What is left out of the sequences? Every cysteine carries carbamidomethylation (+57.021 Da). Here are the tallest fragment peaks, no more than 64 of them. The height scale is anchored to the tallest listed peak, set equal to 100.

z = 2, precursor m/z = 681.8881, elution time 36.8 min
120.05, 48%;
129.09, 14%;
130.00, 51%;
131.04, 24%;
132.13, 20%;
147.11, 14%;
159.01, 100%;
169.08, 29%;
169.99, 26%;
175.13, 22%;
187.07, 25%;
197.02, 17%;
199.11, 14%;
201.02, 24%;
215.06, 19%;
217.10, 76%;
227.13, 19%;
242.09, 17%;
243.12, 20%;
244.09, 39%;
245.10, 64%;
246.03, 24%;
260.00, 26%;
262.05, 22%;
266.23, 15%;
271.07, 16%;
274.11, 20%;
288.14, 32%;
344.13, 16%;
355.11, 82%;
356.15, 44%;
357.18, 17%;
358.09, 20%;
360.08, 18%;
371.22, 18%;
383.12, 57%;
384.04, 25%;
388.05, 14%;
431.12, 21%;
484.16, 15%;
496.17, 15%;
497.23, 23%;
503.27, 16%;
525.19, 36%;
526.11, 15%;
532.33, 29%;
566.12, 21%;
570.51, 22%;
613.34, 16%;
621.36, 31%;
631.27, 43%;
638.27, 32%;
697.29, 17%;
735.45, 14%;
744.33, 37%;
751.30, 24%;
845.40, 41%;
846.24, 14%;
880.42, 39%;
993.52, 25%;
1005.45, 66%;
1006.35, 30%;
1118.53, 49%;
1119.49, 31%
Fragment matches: y(1) at 175.13 | y(2) at 288.14 | y(4) at 532.33 | y(5) at 631.27 | y(6) at 744.33 | y(7) at 845.40 | y(8) at 1005.45 | y(8) 2+ at 503.27 | y(9) at 1118.53 | b(2) at 245.10 | b(3) at 358.09 | y(2)-NH3 at 271.07 | a(2) at 217.10 | y(7) iso1 at 846.24 | y(8) iso1 at 1006.35 | y(9) iso1 at 1119.49
Best match: LMLCTLVLMLR
Confidence: 99%
Other possibilities: none in contention
PTMs: only the fixed ones; Elemental formula: C60H111N15O14S3; Calculated mass: 1361.7597 Da; Intensity explained: 31%; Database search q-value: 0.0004; Source protein: Cell division control protein (cdc6, Q06K04); Protein positions: 562-572; Organism: Drosophila melanogaster; Neutral mass: 1361.762 Da

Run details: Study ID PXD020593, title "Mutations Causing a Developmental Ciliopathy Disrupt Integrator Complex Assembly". Species listed for the study: Drosophila melanogaster and Homo sapiens. Recorded for this sample: strain: S2. Protease: trypsin. Mass spectrometer used: Orbitrap Fusion. The fragment scans are low resolution (about ±0.5 m/z).